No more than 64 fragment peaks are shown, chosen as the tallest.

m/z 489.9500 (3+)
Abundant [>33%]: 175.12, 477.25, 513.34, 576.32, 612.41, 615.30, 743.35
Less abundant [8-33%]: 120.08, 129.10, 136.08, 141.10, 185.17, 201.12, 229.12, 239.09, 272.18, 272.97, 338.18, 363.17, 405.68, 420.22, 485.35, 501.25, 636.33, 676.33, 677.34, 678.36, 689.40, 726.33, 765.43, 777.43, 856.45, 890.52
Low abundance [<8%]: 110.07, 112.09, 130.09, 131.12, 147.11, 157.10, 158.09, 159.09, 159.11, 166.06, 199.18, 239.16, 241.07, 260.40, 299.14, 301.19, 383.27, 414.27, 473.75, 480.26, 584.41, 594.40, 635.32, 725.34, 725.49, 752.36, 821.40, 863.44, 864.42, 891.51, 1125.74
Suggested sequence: KTAIVVIQNYYR
How sure: 0.90
Lower-ranked matches: n/a
Modifications: none; Monoisotopic mass: 1466.8245 Da; Mass error: +2.5 ppm; Cleavages seen: 9 of 11; Observed mass: 1466.828 Da; Residues the ladder does not order: K1-A3
Peak annotations:
112.09,immonium R-NH3
136.08,immonium Y
158.09,y1-NH3+
175.12,y1+
301.19,b3+
338.18,y2+
383.27,internal AIVV
414.27,b4+
501.25,y3+
513.34,b5+
584.41,a6+
594.40,b6-H2O+
612.41,b6+
615.30,y4+
725.49,b7+
726.33,y5-NH3+
743.35,y5+
856.45,y6+

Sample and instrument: Origin (species): Homo sapiens. The digesting enzyme was trypsin. Fragmentation = HCD.